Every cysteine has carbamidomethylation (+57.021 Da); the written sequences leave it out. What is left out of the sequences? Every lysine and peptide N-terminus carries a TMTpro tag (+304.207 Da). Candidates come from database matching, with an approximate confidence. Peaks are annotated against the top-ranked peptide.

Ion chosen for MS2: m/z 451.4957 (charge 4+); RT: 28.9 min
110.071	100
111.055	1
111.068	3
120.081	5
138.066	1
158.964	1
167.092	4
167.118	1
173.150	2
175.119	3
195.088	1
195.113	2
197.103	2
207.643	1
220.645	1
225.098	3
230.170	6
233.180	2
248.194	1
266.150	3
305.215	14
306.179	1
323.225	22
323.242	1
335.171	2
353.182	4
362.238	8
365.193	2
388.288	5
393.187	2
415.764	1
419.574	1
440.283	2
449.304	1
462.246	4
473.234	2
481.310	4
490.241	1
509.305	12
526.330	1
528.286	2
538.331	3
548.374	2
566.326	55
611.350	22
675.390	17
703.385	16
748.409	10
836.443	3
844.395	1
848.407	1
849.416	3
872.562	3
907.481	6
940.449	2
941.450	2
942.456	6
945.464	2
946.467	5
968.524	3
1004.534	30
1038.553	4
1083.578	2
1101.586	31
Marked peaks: y2 +CK at 611.350; y2^2+ at 306.179; y3 +H at 748.409; b1 +G at 362.238; b2 +F at 509.305; b3 +G at 566.326; b4 +H at 703.385; b7 +PPA at 968.524; b8^2+ +S at 528.286; a2 at 481.310; a3 at 538.331; a4 at 675.390; internal-GH-28 at 167.092; internal-PP-28 at 167.118; internal-GH at 195.088; internal-PP at 195.113; internal-SH-28 at 197.103; internal-SH at 225.098; internal-PPA at 266.150; internal-PPAS at 353.182; internal-PASH at 393.187; internal-PPASH at 490.241; imm(H) at 110.071; imm(F) at 120.081; tag ion at 305.215
Candidates: {"GFGHPPASHCK": 0.99}
Mods: only the fixed ones; Elemental formula: C68[13C]14H125N19[15N]4O20S; Error: -0.3 ppm; Bond coverage: 7 of 10; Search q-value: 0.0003; Neutral mass: 1801.954 Da; Order taken from the database: P5-A7, C10-K11

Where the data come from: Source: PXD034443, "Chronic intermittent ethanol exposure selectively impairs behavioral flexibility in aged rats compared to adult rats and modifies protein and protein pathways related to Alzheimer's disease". Sampled organism(s): Rattus norvegicus. Recorded for this sample: material: hippocampus; time: young adult (8 weeks old at start); tmt mix: ethanol gavage and water gavage rats; fraction: 10. Proteins were proteolysed with trypsin. The instrument in this experiment was Q Exactive HF.